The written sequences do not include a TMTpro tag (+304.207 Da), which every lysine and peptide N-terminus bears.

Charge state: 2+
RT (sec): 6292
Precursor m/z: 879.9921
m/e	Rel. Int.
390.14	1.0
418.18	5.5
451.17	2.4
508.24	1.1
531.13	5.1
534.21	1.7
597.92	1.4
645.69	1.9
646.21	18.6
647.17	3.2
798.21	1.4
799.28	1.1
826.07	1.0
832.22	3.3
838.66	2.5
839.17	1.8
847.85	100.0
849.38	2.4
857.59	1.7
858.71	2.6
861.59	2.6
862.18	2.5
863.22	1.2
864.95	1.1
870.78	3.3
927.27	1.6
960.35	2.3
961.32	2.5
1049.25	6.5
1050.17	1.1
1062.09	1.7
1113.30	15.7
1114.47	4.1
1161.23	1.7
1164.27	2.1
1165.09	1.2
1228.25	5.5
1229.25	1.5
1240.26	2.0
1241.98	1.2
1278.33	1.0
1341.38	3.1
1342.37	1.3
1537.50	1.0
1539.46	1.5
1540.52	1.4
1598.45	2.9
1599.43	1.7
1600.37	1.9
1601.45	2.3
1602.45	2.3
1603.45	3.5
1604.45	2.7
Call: LLN[Deamidated]GEETVM[Oxidation]K [high]
PTMs: deamidation on N3 and oxidation on M9 | Chemical formula: C64[13C]14H133N13[15N]4O25S | Theoretical neutral mass: 1757.9730 Da | Share of listed intensity explained: 30% | Bond coverage: 6 of 9 | Precursor neutral mass: 1757.970 Da | Order not shown by the fragments: G4-E5, T7-M9
Peaks accounted for: {"418.18": "b1+", "451.17": "y1+", "531.13": "b2+", "646.21": "b3+", "647.17": "b3+ isotope", "832.22": "b5+", "870.78": "p-H2O++", "961.32": "b6+", "1113.30": "y7+", "1114.47": "y7+ isotope", "1228.25": "y8+", "1229.25": "y8+ isotope", "1341.38": "y9+", "1342.37": "y9+ isotope"}

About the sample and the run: The sample derives from Bacillus phage SPO1. Conditions of this sample: material: phage-infected cell lysate; extract: soluble protein after heat treatment (PISA); multiplexed conditions: buffer control, 3′3′-cGAMP 200 µM, 3′3′-cGG 200 µM; heat gradient 48–58 °C. Peptides were produced with trypsin as the protease. Instrument used: Orbitrap Eclipse. Fragmentation used: CID. Fragment masses are of low resolution, good to about 0.5 m/z.